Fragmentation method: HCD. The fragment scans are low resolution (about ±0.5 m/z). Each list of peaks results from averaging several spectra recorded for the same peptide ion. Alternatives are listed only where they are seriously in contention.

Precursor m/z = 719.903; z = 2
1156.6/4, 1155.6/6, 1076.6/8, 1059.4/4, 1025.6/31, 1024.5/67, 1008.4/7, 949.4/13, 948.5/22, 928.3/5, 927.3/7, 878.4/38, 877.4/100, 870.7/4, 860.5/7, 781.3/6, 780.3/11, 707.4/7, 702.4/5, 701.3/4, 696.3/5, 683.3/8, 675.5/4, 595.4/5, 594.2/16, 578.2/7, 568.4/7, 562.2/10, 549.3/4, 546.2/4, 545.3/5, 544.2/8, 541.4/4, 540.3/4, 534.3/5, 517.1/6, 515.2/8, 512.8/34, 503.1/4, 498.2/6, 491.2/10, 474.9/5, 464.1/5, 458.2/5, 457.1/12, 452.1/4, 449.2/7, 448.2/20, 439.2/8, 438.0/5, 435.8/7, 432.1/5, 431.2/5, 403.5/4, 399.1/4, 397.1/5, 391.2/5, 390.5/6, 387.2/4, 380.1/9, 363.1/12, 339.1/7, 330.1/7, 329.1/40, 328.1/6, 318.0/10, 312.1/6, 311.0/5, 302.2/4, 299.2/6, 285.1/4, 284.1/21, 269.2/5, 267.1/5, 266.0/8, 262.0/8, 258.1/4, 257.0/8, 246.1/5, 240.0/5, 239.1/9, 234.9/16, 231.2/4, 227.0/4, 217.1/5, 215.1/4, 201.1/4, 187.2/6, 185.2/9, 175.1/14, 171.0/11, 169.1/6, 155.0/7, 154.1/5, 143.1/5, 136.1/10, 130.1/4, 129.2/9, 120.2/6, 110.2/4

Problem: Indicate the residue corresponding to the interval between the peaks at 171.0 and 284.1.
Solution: Peak-to-peak difference 113.1; matches leucine or isoleucine (L/I), residue mass 113.1.

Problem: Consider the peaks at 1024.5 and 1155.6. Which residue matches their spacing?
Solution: The peaks are 131.1 apart, matching methionine (M) with residue mass 131.0.

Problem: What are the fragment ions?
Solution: y1 (175.1), y3 (329.1), y4 (457.1), y5 (594.2), y6 (707.4), y8 (927.3), y9 (1024.5), y9^2 (512.8), y10 (1155.6), b2 (171.0), b3 (284.1), y2-17 (215.1), y3-17 (312.1), y4-18 (439.2), b3-18 (266.0), b4-18 (397.1), a2 (143.1), a4 (387.2), Imm-Y (136.1), y5 M+1 (595.4), y9 M+1 (1025.6), y10 M+1 (1156.6)

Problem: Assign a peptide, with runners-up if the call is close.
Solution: IGIMPGYIHKPGR (99%)

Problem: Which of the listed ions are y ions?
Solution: y1, y3, y4, y5, y6, y8, y9 and y10.

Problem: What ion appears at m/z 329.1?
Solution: m/z 329.1 is labelled y3, which refers to the last 3 residues (PGR), charge 1+.

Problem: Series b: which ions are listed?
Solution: b2 and b3.